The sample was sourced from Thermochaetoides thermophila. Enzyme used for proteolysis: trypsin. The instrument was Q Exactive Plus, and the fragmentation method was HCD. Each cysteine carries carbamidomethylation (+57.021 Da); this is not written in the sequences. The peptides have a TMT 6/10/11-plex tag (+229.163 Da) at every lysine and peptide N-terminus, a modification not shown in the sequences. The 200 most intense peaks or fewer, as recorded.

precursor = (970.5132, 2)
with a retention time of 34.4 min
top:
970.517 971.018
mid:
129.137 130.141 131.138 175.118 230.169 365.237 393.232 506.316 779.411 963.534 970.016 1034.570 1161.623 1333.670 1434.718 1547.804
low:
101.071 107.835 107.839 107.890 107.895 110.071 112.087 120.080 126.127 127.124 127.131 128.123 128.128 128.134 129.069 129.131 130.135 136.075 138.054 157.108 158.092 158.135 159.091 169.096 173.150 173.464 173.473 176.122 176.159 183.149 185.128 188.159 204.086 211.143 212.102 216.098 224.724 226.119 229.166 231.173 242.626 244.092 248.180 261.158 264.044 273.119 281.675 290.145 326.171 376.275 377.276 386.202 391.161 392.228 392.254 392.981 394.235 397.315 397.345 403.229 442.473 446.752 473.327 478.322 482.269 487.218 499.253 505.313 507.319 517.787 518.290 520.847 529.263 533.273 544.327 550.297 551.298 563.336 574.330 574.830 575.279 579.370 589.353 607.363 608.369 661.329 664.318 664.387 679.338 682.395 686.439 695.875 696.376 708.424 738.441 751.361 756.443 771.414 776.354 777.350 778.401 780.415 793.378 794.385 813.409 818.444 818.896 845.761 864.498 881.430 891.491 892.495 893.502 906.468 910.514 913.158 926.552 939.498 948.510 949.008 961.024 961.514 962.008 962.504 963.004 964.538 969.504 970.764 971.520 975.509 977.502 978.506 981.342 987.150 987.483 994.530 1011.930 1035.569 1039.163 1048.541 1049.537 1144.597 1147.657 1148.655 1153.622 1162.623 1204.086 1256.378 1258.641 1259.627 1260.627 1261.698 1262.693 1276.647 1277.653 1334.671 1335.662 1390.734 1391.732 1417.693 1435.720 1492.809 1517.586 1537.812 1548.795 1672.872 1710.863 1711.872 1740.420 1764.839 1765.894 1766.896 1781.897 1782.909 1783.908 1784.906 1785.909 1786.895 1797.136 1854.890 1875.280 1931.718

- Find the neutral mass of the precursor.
  1939.012 Da, from (m/z − 1.00728) × 2.

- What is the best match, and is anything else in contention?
  YLTGDIAAINEFIDR
ID confidence: good
Could also be: nothing close

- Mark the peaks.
  970.517 (precursor++); 971.018 (precursor++ M+1); 779.411 (b5); 230.169 (whole tag); 175.118 (y1); 1161.623 (y10); 393.232 (b1); 1034.570 (b8); 129.137 (reporter ion); 506.316 (b2); 131.138 (reporter ion); 130.141 (reporter ion); 1434.718 (y13); 1547.804 (y14); 1333.670 (y12); 963.534 (b7); 365.237 (a1); 1435.720 (y13 M+1); 892.495 (b6); 971.520 (precursor++ M+2); 1048.541 (y9); 1162.623 (y10 M+1); 128.134 (reporter ion); 550.297 (y4); 128.128 (reporter ion); 127.131 (reporter ion); 129.131 (reporter ion); 126.127 (reporter ion); 962.008 (precursor-H2O++ M+1); 607.363 (b3); 1548.795 (y14 M+1); 127.124 (reporter ion); 1334.671 (y12 M+1); 977.502 (y8); 1147.657 (b9); 961.514 (precursor-H2O++); 780.415 (b5 M+1); 1035.569 (b8 M+1); 962.504 (precursor-H2O++ M+2); 793.378 (y6); 1390.734 (b11); 478.322 (a2); 964.538 (b7 M+1); 1049.537 (y9 M+1); 1261.698 (b10); 893.502 (b6 M+1); 1148.655 (b9 M+1); 1276.647 (y11); 906.468 (y7); 244.092 (internal-NE); 664.387 (b4); 120.080 (imm F); 394.235 (b1 M+1); 1391.732 (b11 M+1); 507.319 (b2 M+1); 403.229 (y3); 391.161 (internal-NEF); 776.354 (y6-NH3); 273.119 (y2-NH3); 136.075 (imm Y); 679.338 (y5); 978.506 (y8 M+1); 608.369 (b3 M+1); 158.092 (y1-NH3); 864.498 (a6); 1277.653 (y11 M+1); 386.202 (y3-NH3); 1259.627 (y11-NH3); 1537.812 (b12); 112.087 (imm R-NH3); 130.135 (reporter ion); 176.122 (y1 M+1); 551.298 (y4 M+1); 231.173 (whole tag M+1); 1417.693 (y13-NH3); 1260.627 (y11-NH3 M+1); 661.329 (y5-H2O); 1262.693 (b10 M+1); 963.004 (precursor-H2O++ M+3); 1144.597 (y10-NH3); 533.273 (y4-NH3); 290.145 (y2); 579.370 (a3); 1258.641 (y11-H2O); 216.098 (internal-NE-CO); 589.353 (b3-H2O); 128.123 (reporter ion); 157.108 (y1-H2O); 185.128 (internal-IA); 261.158 (internal-FI); 794.385 (y6 M+1)

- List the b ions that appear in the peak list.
  b1, b2, b3, b4, b5, b6, b7, b8, b9, b10, b11 and b12.

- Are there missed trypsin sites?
  Missed cleavages: none.